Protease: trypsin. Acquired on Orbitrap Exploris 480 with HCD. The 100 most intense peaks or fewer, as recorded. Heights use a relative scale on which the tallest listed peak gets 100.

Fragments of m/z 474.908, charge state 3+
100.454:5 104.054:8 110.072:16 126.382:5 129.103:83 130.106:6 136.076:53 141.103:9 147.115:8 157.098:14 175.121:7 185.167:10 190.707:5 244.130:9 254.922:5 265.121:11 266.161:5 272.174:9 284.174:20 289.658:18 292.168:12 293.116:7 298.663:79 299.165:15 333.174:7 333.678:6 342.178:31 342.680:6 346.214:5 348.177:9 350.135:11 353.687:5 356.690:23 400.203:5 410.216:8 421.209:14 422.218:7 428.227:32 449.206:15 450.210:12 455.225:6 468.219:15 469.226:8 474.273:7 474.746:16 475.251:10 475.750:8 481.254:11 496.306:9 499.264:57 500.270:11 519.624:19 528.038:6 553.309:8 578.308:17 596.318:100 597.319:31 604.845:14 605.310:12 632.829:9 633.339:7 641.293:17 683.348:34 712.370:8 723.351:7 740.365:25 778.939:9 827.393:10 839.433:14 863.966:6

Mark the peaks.
147.115 y1 +K | 284.174 y2 +H | 428.227 y4 +GS | 499.264 y5 +A | 596.318 y6 +P | 298.663 y6^2+ | 683.348 y7 +S | 342.178 y7^2+ | 839.433 y9 +GV | 292.168 b2 +YK | 455.225 b3 +Y | 641.293 b5 +EG | 740.365 b6 +V | 827.393 b7 +S | 129.103 y1-18 | 266.161 y2-18 | 410.216 y4-18 | 481.254 y5-18 | 578.308 y6-18 | 289.658 y6-18^2+ | 333.174 y7-18^2+ | 723.351 b6-17 | 712.370 a6 | 157.098 int(GV) | 244.130 int(GVS) | 265.121 int(YE-28) | 293.116 int(YE) | 350.135 int(YEG) | 421.209 int(KYE) | 449.206 int(YEGV) | 450.210 int(PAGSH) | 110.072 imm(H) | 136.076 imm(Y) | 130.106 y1-18 13C | 299.165 y6^2+ 13C | 342.680 y7^2+ 13C | 500.270 y5 13C | 597.319 y6 13C

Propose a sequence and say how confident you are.
YKYEGVSPAGSHK
Conf.: 99%

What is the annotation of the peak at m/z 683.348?
What appears at m/z 683.348 is y7, namely the last 7 residues (SPAGSHK), charge 1+.

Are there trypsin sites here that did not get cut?
The count is 1, after K2.

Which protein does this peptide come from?
Tryptophan synthase beta chain (trpB, A0A6N7ISE8, Desulfofundulus thermobenzoicus), residues 103 to 115 (not unique: other genes encoding it, 1).

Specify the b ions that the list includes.
b2, b3, b5, b6 and b7.